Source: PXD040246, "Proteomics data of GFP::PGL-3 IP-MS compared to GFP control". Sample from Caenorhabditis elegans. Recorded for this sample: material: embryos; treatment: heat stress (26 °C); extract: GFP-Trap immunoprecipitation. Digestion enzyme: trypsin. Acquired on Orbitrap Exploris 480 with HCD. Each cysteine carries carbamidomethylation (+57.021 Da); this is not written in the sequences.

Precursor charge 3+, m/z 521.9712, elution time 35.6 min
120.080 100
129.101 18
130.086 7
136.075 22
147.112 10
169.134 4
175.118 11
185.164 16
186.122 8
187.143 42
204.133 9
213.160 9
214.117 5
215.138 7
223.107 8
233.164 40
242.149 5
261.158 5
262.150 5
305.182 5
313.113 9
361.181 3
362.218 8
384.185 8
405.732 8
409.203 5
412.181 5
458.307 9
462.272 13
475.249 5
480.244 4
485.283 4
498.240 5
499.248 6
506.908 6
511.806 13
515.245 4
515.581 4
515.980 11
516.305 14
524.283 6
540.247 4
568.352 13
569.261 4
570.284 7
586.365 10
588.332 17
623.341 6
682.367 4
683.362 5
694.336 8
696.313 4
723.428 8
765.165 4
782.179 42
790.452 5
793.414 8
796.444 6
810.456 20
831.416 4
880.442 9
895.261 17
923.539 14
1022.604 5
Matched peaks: 175.118 is y1 +R, 458.307 is y4 +AVL, 586.365 is y5 +Q, 723.428 is y6 +H, 362.218 is y6++, 810.456 is y7 +S, 405.732 is y7++, 923.539 is y8 +I, 462.272 is y8++, 1022.604 is y9 +V, 511.806 is y9++, 568.352 is y10++ +L, 313.113 is b3-NH3, 412.181 is b4-NH3, 524.283 is b5-H2O, 623.341 is b6-H2O
Leading candidate: QSNVLVISHQAVLR
Match confidence: almost certain, 99%
PTMs: none
Precursor error: +1.6 ppm
Cleavages seen: 8 of 13
Source protein: 6-phosphofructo-2-kinase domain-containing protein (pfkb-1.1, Q9N590)
Location: 383-396
Measured neutral mass: 1562.892 Da